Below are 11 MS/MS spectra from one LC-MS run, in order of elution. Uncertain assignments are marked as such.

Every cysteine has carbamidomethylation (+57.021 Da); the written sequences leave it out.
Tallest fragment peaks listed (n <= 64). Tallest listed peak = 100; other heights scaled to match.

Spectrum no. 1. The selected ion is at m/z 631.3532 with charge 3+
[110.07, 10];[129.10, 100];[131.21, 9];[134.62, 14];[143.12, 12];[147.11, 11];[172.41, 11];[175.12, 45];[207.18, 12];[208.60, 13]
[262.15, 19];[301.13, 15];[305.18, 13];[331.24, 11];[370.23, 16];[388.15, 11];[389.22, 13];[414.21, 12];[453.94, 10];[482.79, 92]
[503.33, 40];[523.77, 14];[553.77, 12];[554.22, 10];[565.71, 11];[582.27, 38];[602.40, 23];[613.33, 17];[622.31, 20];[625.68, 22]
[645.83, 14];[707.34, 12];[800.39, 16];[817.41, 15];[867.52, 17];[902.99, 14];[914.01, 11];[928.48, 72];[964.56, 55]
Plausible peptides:
  AVAREESGKPGAHVT(+27.99)VKK (prob. 25%)
  AVAREESGKPGAHVTVK(+27.99)K (prob. 15%)
  other (prob. 60%)
The fragments leave the site open.
Ions assigned, taking the likeliest candidate: 129.10 [y1-H2O], 482.79 [y9++], 928.48 [b9], 964.56 [y9], 503.33 [y4], 602.40 [y5], 625.68 [precursor-NH3+++], 867.52 [y8], 370.23 [y6++], 800.39 [b8], 645.83 [b13++], 143.12 [a2], 147.11 [y1], 110.07 [immonium H]

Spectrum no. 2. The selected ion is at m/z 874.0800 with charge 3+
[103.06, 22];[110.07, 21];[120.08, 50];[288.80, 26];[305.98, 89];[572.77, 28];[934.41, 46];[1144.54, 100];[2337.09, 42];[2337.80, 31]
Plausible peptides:
  VKSHIMPAEFSSCPLNSDEEVNK via the M+2 peak (prob. 60%)
  other (prob. 40%)
Ions assigned: 1144.54 [y10], 120.08 [immonium F], 934.41 [y8], 572.77 [y10++], 110.07 [immonium H]

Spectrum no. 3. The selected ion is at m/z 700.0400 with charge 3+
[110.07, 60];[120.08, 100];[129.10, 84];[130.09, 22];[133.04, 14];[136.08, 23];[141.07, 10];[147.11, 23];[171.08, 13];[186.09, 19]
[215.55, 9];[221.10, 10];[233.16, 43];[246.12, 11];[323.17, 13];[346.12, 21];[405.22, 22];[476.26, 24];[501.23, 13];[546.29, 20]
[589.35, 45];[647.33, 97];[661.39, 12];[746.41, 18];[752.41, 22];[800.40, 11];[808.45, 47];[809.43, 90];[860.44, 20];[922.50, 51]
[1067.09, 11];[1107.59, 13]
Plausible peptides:
  (+26.02)-AGIAHLYGIAGSTNVTGDQVK (prob. 80%)
  other (prob. 20%)
Ions assigned: 647.33 [y6], 809.43 [b8], 129.10 [y1-H2O], 110.07 [immonium H], 922.50 [b9], 589.35 [b6], 476.26 [b5], 147.11 [y1], 136.08 [immonium Y], 130.09 [y1-NH3], 405.22 [b8++], 752.41 [b7], 860.44 [y8], 546.29 [y5], 746.41 [y7]

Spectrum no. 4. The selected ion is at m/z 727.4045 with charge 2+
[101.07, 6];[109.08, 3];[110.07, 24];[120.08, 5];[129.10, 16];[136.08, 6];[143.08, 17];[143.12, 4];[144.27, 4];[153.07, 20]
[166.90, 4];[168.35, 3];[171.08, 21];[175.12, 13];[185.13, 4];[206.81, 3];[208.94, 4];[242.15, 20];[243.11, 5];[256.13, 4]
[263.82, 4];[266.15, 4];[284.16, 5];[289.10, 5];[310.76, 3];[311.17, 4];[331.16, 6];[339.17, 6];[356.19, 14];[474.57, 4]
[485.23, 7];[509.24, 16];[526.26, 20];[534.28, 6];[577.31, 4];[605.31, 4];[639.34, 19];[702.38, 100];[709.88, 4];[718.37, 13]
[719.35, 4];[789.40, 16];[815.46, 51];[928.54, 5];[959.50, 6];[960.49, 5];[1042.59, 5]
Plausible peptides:
  (+42.01)-GALQNIIPASTGAAK (prob. 85%)
  other (prob. 15%)
Ions assigned: 702.38 [y8], 815.46 [y9], 171.08 [b2], 153.07 [b2-H2O], 526.26 [b5], 242.15 [int(LQ)], 639.34 [b6], 143.08 [a2], 129.10 [y1-H2O], 509.24 [b5-NH3], 356.19 [int(LQN)], 485.23 [int(PASTGA)], 101.07 [immonium Q], 534.28 [y6], 284.16 [b3], 243.11 [int(QN)], 928.54 [y10], 1042.59 [y11], 266.15 [b3-H2O], 577.31 [y12-NH3++], 256.13 [int(PAS)], 185.13 [int(AL)]

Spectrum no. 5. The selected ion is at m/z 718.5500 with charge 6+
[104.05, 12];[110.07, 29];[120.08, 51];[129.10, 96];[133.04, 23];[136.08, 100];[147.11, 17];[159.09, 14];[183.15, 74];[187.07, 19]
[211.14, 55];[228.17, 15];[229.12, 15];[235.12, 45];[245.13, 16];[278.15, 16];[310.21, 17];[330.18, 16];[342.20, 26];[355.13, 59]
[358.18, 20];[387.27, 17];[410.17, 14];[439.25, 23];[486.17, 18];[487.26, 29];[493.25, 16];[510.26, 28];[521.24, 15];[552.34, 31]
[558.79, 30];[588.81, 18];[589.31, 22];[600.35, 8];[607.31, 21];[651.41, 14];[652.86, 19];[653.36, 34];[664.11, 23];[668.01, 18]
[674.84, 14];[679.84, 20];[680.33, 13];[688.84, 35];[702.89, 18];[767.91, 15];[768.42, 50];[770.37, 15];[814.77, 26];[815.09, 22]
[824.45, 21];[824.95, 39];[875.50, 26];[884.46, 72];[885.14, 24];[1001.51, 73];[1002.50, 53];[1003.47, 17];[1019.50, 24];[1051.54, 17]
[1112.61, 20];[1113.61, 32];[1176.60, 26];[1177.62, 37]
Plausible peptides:
  QCIVAHPVNPPYYIPLVELVPHPETAPTTVDRTHALMK via the M+2 peak (prob. 90%)
Ions assigned: 136.08 [immonium Y], 129.10 [y1-H2O], 1001.51 [y18++], 884.46 [y16++], 1002.50 [b9-NH3], 688.84 [b12++], 552.34 [int(PLVEL)], 558.79 [b10++], 110.07 [immonium H], 510.26 [b9++], 342.20 [int(LVE)], 814.77 [y22+++], 1019.50 [b9], 439.25 [int(PLVE)], 133.04 [immonium C(cam)], 607.31 [b11++], 358.18 [int(PPY)], 679.84 [b12-H2O++], 668.01 [y18+++], 147.11 [y1], 310.21 [int(PLV)], 278.15 [y2], 521.24 [int(PPYY)], 770.37 [b13++], 651.41 [int(PLVELV)], 680.33 [b12-NH3++], 104.05 [immonium M]

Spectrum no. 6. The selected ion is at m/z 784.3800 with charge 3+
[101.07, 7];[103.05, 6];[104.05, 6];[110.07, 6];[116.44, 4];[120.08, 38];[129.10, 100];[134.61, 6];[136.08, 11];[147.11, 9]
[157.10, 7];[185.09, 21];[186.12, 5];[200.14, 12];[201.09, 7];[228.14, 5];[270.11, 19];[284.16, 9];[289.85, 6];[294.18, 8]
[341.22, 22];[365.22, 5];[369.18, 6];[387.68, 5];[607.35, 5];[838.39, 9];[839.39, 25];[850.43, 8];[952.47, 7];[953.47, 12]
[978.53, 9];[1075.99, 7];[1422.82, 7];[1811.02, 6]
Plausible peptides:
  AKAEEEGYFEAFKNELEAFK via the M+1 peak (prob. 90%)
Ions assigned: 129.10 [y1-H2O], 120.08 [immonium F], 200.14 [b2], 136.08 [immonium Y], 147.11 [y1], 978.53 [y8], 838.39 [y14-NH3++], 850.43 [y7], 294.18 [y2], 1075.99 [y18++], 365.22 [y3], 607.35 [y5]

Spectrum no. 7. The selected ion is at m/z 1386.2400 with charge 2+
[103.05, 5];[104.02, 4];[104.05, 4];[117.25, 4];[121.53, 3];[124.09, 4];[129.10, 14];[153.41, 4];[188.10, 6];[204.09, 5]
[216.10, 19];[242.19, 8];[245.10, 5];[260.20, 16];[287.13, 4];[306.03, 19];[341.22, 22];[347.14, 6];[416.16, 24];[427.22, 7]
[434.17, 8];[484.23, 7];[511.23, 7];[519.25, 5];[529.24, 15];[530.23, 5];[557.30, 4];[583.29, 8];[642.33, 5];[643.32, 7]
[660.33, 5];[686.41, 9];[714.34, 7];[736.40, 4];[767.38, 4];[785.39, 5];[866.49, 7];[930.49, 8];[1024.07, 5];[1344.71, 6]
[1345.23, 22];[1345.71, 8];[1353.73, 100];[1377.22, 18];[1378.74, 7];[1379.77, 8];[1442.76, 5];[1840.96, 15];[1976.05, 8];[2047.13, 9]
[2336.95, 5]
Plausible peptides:
  NTMSLLAANN(+0.98)LLAGLRGEPM(+15.99)PSELKL via the M+1 peak (prob. 45%)
  NTMSLLAAN(+0.98)NLLAGLRGEPM(+15.99)PSELKL via the M+1 peak (prob. 40%)
  other (prob. 15%)
Ions assigned, taking the likeliest candidate: 1353.73 [precursor-CH4SO++], 416.16 [b4-H2O], 216.10 [b2], 1377.22 [precursor-NH3++], 260.20 [y2], 529.24 [b5-H2O], 1840.96 [b18], 686.41 [y6], 2047.13 [y20-CH4SO], 434.17 [b4], 242.19 [y2-H2O], 930.49 [y8], 427.22 [int(PSEL)], 866.49 [y8-CH4SO], 714.34 [b7-NH3], 643.32 [b6-NH3], 347.14 [b3], 188.10 [a2], 1442.76 [y13], 642.33 [b6-H2O], 530.23 [b5-NH3], 660.33 [b6], 785.39 [b8-NH3], 104.05 [immonium M]

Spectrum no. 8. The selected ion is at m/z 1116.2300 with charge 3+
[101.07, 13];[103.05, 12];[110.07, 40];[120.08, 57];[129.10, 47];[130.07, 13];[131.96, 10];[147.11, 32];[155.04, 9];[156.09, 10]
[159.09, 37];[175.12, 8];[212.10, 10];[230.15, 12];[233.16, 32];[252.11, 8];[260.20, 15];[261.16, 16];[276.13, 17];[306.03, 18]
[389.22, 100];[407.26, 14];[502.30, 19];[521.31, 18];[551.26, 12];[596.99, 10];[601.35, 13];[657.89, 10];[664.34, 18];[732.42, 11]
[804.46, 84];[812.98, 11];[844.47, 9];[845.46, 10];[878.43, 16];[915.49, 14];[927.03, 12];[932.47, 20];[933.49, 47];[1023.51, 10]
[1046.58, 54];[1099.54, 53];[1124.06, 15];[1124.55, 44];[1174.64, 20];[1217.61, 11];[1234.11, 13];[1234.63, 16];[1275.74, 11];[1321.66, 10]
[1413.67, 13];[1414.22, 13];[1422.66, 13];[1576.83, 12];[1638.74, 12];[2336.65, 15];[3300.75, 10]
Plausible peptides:
  LFQLMVEHTPDEESIDWTKIEPSVNFLK via the M+1 peak (prob. 99%)
Ions assigned: 389.22 [b3], 804.46 [y7], 120.08 [immonium F], 1046.58 [y9], 1099.54 [b9], 933.49 [y8], 129.10 [y1-H2O], 110.07 [immonium H], 159.09 [immonium W], 147.11 [y1], 233.16 [a2], 502.30 [b4], 521.31 [y4], 276.13 [int(FQ)], 261.16 [b2], 260.20 [y2], 1124.06 [y19++], 915.49 [y8-H2O], 407.26 [y3], 1413.67 [y24-H2O++], 101.07 [immonium Q], 1422.66 [b12-H2O], 1234.11 [y21-H2O++], 1638.74 [b14-H2O], 1576.83 [y13], 1275.74 [y11], 732.42 [b6], 845.46 [y14++]

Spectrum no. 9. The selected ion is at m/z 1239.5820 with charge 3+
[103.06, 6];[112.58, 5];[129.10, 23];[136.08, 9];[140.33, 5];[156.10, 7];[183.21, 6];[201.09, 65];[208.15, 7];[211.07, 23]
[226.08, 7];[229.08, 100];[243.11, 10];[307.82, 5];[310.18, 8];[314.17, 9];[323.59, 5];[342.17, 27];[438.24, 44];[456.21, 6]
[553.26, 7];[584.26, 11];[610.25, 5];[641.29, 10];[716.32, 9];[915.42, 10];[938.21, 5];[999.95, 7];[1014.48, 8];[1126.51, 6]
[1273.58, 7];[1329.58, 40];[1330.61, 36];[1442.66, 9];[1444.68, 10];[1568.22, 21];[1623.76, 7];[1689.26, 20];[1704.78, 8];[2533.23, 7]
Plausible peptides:
  (+42.01)-DAINQGMDEELERDEKVFLLGEEVAQYDGAYK (prob. 40%)
  other (prob. 60%)
Ions assigned: 229.08 [b2], 201.09 [a2], 438.24 [y4], 1329.58 [y12], 342.17 [b3], 211.07 [b2-H2O], 129.10 [y1-H2O], 584.26 [b5], 641.29 [b6], 243.11 [int(NQ)], 915.42 [y8], 136.08 [immonium Y], 314.17 [a3], 716.32 [y6], 1442.66 [y13], 310.18 [y2], 1014.48 [y9], 553.26 [y5], 456.21 [b4], 1126.51 [y10-NH3]

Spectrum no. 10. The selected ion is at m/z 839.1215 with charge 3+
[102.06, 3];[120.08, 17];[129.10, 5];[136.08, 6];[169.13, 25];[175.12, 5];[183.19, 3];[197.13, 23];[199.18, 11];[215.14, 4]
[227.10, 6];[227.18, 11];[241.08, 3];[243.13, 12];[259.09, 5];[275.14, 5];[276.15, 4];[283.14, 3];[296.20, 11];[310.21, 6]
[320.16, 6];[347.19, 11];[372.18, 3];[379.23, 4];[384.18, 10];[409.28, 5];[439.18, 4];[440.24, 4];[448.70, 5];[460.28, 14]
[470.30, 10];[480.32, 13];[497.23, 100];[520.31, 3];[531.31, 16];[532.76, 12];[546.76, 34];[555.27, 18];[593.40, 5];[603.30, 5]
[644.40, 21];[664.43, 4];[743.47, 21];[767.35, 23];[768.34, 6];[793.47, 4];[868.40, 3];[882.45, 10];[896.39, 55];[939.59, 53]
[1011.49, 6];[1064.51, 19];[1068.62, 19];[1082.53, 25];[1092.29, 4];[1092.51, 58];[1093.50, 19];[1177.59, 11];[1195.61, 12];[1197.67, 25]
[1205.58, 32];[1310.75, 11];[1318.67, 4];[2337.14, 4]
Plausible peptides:
  (+26.02)-AWRDPDEPVLLEEPVVLALAEK (prob. 85%)
  other (prob. 15%)
Ions assigned: 497.23 [b8++], 1092.51 [b9], 896.39 [b7], 939.59 [y9], 546.76 [b9++], 1205.58 [b10], 169.13 [int(PV-CO)], 1197.67 [y11], 197.13 [int(PV)], 767.35 [b6], 644.40 [y6], 743.47 [y7], 1064.51 [a9], 1068.62 [y10], 555.27 [b4], 531.31 [y5], 460.28 [y4], 480.32 [int(PVVLA)], 243.13 [int(LE)], 347.19 [y3], 199.18 [int(LL-CO)], 296.20 [int(PVV)], 227.18 [int(LL)], 1310.75 [y12], 384.18 [b6++], 470.30 [y9++], 310.21 [int(PVL)], 227.10 [int(EP)], 409.28 [int(PVVL)], 448.70 [b7++], 129.10 [y1-H2O], 603.30 [b10++], 259.09 [int(EE)], 593.40 [int(PVVLAL)], 276.15 [y2], 215.14 [int(LE-CO)], 440.24 [b3], 1318.67 [b11], 439.18 [int(PDEP)], 241.08 [int(EE-H2O)], 868.40 [a7], 372.18 [int(LEE)], 102.06 [immonium E]

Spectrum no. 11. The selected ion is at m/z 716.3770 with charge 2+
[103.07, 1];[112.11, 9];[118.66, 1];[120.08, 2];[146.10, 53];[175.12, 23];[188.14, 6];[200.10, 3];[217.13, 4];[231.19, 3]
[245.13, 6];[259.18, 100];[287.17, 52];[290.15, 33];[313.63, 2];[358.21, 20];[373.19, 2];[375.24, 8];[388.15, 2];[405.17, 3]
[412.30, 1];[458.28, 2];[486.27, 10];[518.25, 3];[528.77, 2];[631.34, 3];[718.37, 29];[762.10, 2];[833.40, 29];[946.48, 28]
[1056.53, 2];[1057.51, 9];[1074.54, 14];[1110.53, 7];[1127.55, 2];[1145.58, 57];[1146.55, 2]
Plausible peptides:
  (+26.02)-IFAQLDSIIDDR (prob. 80%)
  other (prob. 20%)
Ions assigned: 259.18 [a2], 1145.58 [y10], 287.17 [b2], 290.15 [y2], 718.37 [y6], 833.40 [y7], 946.48 [y8], 175.12 [y1], 358.21 [b3], 1074.54 [y9], 486.27 [b4], 112.11 [a1], 1057.51 [y9-NH3], 200.10 [int(AQ)], 405.17 [y3], 518.25 [y4], 631.34 [y5], 388.15 [y3-NH3], 1056.53 [y9-H2O], 120.08 [immonium F], 528.77 [y9-H2O++], 458.28 [a4]

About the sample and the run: Sample: Homo sapiens. Protease: trypsin. Spectra from Q Exactive HF.